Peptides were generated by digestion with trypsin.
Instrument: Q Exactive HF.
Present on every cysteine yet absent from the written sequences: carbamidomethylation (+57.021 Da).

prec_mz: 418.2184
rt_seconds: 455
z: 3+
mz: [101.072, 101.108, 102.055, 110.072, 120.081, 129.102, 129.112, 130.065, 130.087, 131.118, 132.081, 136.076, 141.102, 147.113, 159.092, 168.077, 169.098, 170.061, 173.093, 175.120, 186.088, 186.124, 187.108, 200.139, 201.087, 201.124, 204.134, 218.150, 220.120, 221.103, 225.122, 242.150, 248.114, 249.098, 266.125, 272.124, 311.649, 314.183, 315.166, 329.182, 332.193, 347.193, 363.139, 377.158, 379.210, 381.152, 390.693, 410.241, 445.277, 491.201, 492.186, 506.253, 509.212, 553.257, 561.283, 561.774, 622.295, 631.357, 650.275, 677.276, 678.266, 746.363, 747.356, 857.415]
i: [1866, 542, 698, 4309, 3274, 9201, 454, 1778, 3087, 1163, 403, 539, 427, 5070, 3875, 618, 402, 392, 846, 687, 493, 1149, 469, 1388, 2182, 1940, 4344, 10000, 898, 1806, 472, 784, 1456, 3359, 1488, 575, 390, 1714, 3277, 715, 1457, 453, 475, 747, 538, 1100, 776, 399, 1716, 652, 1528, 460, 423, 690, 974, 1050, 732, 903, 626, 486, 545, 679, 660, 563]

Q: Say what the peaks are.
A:
- y1 +K, 147.113
- y2 +G, 204.134
- y3 +Q, 332.193
- y4 +L, 445.277
- y5 +W, 631.357
- y8++ +HQD, 506.253
- b2 +IQ, 242.150
- b3 +H, 379.210
- b5 +QD, 622.295
- b5++, 311.649
- y1-H2O, 129.102
- y1-NH3, 130.087
- y2-H2O, 186.124
- y2-NH3, 187.108
- y3-H2O, 314.183
- y3-NH3, 315.166
- y7-NH3, 857.415
- y9-H2O++, 561.283
- y9-NH3++, 561.774
- b2-NH3, 225.122
- HQD internal, 381.152
- QHQD internal, 509.212
- imm. Q, 101.072
- imm. K, 101.108
- imm. H, 110.072
- imm. W, 159.092

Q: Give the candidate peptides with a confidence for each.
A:
  IQHQDWLQGK - 99%